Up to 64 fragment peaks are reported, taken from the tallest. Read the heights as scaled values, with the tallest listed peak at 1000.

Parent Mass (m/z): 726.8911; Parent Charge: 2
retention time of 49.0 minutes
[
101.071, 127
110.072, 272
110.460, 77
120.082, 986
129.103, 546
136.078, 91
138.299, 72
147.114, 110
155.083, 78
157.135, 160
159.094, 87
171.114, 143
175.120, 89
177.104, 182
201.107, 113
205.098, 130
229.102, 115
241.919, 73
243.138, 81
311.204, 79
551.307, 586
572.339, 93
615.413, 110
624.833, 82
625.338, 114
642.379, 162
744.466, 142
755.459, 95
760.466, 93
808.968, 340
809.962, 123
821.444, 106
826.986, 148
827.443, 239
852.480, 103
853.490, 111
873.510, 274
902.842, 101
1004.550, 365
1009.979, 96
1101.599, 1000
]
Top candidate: GFFPMEELLTLR
Estimated probability: 0.99
Calculated monoisotopic mass: 1451.7483 Da
Bond coverage: 7 of 11
Organism: Acididesulfobacillus acetoxydans
Measured neutral mass: 1451.768 Da
Residues the ladder does not order: G1-F2, L8-L11
Explained peaks: 175.120 y1, 615.413 y5, 744.466 y6, 873.510 y7, 1004.550 y8, 1101.599 y9, 551.307 y9++, 624.833 y10++, 205.098 b2, 177.104 a2, 201.107 int PM-CO, 229.102 int PM, 120.082 imm. F, 625.338 y10++ isotope

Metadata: Sample: Acididesulfobacillus acetoxydans. Recorded for this sample: strain: DSM 29876; material: cells; medium: anoxic basal medium with glycerol and yeast extract; time: mid-exponential phase; treatment: sulfate as electron acceptor (20 mM sulfate). Enzyme: trypsin. The measurements used Orbitrap Exploris 480 as the mass spectrometer and HCD for fragmentation.